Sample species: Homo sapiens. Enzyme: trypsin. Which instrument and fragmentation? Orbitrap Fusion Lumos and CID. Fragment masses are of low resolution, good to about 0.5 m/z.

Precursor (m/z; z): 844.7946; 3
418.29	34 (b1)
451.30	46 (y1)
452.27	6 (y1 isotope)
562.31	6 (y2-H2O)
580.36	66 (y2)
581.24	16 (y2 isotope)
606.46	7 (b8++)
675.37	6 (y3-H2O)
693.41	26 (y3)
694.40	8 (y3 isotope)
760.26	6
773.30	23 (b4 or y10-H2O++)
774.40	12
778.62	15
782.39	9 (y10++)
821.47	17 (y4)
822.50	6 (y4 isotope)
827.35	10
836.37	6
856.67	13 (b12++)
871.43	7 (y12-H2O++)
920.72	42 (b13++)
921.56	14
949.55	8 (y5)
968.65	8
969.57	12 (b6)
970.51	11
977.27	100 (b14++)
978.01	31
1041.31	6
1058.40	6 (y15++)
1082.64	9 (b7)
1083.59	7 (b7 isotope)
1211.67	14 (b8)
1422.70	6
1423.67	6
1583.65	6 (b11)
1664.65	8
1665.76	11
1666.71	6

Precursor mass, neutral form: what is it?
The expression (m/z − 1.00728) × 3 evaluates to 2531.362 Da.

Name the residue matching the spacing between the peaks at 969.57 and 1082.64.
A gap of 113.07 fits leucine or isoleucine (L/I), residue mass 113.08.

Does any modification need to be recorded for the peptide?
Yes. What should be reported: a TMTpro tag on the N-terminus and a TMTpro tag on K16.

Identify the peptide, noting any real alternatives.
1. [TMTpro]-LPEEPVLEDEQQQLEK[TMTpro]: secure